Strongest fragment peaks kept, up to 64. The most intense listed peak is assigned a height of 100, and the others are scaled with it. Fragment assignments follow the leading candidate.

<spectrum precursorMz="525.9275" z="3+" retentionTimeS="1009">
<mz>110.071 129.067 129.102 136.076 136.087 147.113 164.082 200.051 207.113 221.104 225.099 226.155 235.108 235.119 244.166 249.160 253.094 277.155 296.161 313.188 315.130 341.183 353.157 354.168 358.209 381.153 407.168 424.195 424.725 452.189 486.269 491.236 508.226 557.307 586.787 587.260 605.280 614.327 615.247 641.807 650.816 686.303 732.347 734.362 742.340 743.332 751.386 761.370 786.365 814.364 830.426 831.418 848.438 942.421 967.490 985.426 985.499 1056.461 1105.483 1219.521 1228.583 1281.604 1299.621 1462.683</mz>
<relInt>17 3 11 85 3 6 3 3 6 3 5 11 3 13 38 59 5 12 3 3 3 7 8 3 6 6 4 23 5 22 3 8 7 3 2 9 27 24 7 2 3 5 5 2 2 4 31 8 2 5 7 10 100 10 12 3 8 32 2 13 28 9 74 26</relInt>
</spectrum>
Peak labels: 147.113 = y1 +K; 244.166 = y2 +P; 358.209 = y3 +N; 486.269 = y4 +Q; 557.307 = y5 +A; 614.327 = y6 +G; 751.386 = y7 +H; 848.438 = y8 +P; 424.725 = y8^2+; 985.499 = y9 +H; 1228.583 = y12 +GAD; 1299.621 = y13 +A; 1462.683 = y14 +Y; 277.155 = b2 +IY; 129.102 = y1-18; 226.155 = y2-18; 341.183 = y3-17; 734.362 = y7-17; 831.418 = y8-17; 1281.604 = y13-18; 641.807 = y13-17^2+; 249.160 = a2; 129.067 = AG internal; 207.113 = YA-28 internal; 225.099 = DH-28 internal; 235.108 = YA internal; 235.119 = HP internal; 253.094 = DH internal; 315.130 = AGAD internal; 381.153 = GADH internal; 491.236 = PHGAQ internal; 605.280 = PHGAQN internal; 110.071 = imm H; 136.076 = imm Y
First choice: IYAGADHPHGAQNPK
Est. probability: 99%
PTMs: none
Error: +1.1 ppm
Matched intensity: 75%
Bonds covered: 12 of 14
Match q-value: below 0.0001
Order taken from the database: G4-D6

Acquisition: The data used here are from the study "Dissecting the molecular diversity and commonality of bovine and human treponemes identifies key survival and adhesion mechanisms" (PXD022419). Sample conditions: organism: Treponema phagedenis; material: cell pellet. The proteins were cleaved with trypsin. The peptides were measured on Q Exactive.